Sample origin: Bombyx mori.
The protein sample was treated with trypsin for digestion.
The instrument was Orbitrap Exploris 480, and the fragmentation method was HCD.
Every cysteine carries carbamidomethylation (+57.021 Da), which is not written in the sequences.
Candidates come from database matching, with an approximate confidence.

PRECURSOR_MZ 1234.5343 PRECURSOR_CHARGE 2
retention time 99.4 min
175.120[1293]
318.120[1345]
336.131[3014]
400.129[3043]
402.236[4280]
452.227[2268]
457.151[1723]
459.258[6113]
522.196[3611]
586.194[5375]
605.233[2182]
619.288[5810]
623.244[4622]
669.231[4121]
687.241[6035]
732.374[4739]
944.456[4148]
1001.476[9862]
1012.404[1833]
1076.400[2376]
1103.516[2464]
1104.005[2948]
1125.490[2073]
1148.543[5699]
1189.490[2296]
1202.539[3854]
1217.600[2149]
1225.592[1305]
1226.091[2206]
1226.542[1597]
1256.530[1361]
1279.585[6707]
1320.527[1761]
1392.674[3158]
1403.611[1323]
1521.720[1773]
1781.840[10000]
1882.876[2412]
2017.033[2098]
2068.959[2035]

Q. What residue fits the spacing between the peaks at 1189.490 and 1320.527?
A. Observed difference: 131.037. Matching residue: methionine (M). Residue mass: 131.040.

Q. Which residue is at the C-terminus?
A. K, lysine.

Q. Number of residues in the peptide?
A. Peptide length = 22 residues.

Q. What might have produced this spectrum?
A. DM(+15.99)HGETPYEIMFGPDICGPGTK (0.99)

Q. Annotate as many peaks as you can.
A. {"b3-CH4SO+": 336.131, "b3+": 400.129, "y4+": 402.236, "b4+": 457.151, "y5+": 459.258, "b5-CH4SO+": 522.196, "b5+": 586.194, "y6+": 619.288, "b6-CH4SO+": 623.244, "b6-H2O+": 669.231, "b6+": 687.241, "y7+": 732.374, "y9+": 944.456, "y10+": 1001.476, "b9-CH4SO+": 1012.404, "b9+": 1076.400, "b10-CH4SO+": 1125.490, "y11+": 1148.543, "b10+": 1189.490, "precursor-CH4SO++": 1202.539, "b11-CH4SO+": 1256.530, "y12+": 1279.585, "b11+": 1320.527, "y13+": 1392.674, "y14+": 1521.720, "y16+": 1781.840, "y17+": 1882.876, "y19+": 2068.959}

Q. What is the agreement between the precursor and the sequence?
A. The expected m/z is 1234.5320, making the error +1.9 ppm.

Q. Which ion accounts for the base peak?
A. The peak at m/z 1781.840 is the ion y16+, which here means the last 16 residues (PYEIMFGPDICGPGTK), charge 1+.

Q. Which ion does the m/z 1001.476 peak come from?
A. For m/z 1001.476, the assignment is y10+: the last 10 residues (GPDICGPGTK), charge 1+.